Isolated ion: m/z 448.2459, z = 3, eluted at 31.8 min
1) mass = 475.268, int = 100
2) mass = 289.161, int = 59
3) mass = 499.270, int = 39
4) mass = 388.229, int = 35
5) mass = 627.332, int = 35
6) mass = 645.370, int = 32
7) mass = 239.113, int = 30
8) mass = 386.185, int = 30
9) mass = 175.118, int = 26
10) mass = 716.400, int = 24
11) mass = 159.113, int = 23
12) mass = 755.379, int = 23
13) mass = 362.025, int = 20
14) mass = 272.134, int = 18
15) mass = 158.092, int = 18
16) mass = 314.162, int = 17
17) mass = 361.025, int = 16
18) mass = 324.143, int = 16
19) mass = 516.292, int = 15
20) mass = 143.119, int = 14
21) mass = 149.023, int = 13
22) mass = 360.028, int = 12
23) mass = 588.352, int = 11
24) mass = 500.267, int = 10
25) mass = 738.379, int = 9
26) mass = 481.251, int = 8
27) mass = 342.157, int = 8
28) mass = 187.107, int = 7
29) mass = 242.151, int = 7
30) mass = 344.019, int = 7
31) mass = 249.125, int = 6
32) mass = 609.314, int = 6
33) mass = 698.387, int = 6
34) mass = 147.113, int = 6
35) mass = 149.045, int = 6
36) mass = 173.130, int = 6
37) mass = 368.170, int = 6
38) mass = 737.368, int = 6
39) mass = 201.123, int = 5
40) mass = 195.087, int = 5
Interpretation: HTFLQAGLSVGGR
Confidence in the match: almost certain
PTMs: none | Elemental formula: C59H95N19O17 | Calculated monoisotopic mass: 1341.7153 Da | Matched intensity: 78% | Cleavages seen: 10 of 12 | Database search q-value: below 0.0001 | Neutral mass: 1341.716 Da
Fragment matches: 158.092 [y1-17], 159.113 [int SV-28], 175.118 [y1], 187.107 [int SV], 201.123 [int LS], 239.113 [b2], 242.151 [int LQ], 249.125 [int TF], 272.134 [y3-17], 289.161 [y3], 314.162 [b5^2], 368.170 [b3-18], 386.185 [b3], 388.229 [y4], 475.268 [y5], 481.251 [b4-18], 499.270 [b4], 588.352 [y6], 609.314 [b5-18], 627.332 [b5], 645.370 [y7], 698.387 [y8-18], 716.400 [y8], 737.368 [b7-18], 755.379 [b7]

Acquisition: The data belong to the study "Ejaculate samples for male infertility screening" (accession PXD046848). The specimen is from Homo sapiens. Conditions of this sample: material: spermatozoa; clinical group: healthy normozoospermic fertile. Digestion was done with trypsin. Mass spectrometer used: Q Exactive HF.